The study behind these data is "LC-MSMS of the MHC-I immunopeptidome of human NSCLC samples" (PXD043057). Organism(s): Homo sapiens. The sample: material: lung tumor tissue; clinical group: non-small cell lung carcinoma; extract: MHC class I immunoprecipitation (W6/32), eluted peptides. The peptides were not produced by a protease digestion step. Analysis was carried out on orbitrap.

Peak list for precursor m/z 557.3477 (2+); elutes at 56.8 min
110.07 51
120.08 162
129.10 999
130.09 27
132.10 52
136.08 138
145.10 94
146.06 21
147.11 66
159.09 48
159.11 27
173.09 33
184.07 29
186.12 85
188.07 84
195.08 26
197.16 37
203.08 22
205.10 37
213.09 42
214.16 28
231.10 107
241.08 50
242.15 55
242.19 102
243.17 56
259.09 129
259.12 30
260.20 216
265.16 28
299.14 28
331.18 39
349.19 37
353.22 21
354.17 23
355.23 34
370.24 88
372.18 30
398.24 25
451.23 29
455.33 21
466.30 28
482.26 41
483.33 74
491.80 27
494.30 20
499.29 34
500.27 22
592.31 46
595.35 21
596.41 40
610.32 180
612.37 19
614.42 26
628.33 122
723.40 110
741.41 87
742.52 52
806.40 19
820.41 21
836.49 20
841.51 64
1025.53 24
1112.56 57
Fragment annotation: 132.10 is y1 +L; 260.20 is y2 +K; 614.42 is y5 +QII; 742.52 is y6 +K; 259.09 is b2 +EE; 372.18 is b3 +L; 500.27 is b4 +K; 628.33 is b5 +Q; 741.41 is b6 +I; 491.80 is b8++ +IK; 242.19 is y2-H2O; 243.17 is y2-NH3; 241.08 is b2-H2O; 354.17 is b3-H2O; 482.26 is b4-H2O; 610.32 is b5-H2O; 723.40 is b6-H2O; 836.49 is b7-H2O; 231.10 is a2; 355.23 is internal QII; 370.24 is internal LKQ; 483.33 is internal LKQI; 499.29 is internal ELKQ
Possible sequences:
* EELKQIIKL, probability 99%
Precursor mass error: +0.3 ppm
Backbone bonds with an ion: 7 of 8
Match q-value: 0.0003
From protein: ATP-dependent RNA helicase DDX18 (DDX18, Q9NVP1)
Neutral mass: 1112.681 Da